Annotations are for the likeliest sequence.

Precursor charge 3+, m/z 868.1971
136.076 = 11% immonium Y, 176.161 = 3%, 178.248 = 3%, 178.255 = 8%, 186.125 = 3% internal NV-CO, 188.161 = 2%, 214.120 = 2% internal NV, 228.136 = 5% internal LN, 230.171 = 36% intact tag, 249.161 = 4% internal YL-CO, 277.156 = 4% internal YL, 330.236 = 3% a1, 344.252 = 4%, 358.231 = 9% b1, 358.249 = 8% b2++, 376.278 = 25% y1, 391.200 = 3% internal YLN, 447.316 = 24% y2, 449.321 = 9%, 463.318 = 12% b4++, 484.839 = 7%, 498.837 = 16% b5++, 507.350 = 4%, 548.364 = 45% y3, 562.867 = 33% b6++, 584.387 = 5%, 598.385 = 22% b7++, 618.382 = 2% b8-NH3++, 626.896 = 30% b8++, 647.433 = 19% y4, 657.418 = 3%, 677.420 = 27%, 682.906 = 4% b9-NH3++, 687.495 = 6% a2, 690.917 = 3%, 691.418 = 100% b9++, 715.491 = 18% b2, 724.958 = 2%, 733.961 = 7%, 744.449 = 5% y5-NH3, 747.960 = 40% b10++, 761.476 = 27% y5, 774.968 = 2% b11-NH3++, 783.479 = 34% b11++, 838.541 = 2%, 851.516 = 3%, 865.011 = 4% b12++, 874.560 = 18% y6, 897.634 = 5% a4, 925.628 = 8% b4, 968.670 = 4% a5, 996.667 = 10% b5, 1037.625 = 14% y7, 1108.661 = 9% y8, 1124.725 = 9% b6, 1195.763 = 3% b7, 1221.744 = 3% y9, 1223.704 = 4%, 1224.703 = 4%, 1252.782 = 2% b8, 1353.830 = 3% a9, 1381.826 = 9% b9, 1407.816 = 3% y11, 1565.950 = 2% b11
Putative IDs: {"[TMT6plex]-QK[TMT6plex]PLAQAGELAYLNVTAK[TMT6plex]": "very high, 99%"}
PTMs: a TMT 6/10/11-plex tag on the N-terminus, a TMT 6/10/11-plex tag on K2 and a TMT 6/10/11-plex tag on K18; Matched intensity: 87%; Bonds covered: 16 of 17; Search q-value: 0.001; Protein's organism: Desulfitobacterium hafniense; Residues the ladder does not order: P3-L4

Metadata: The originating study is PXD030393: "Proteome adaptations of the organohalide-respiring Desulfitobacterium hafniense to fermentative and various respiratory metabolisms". Species: Desulfitobacterium hafniense DCB-2. Sample details: strain: DCB-2; material: cells; extract: OFF-Gel peptide fraction; fraction: 11. Proteolysis: trypsin. MS instrument: Orbitrap Fusion Lumos | fragmentation: HCD.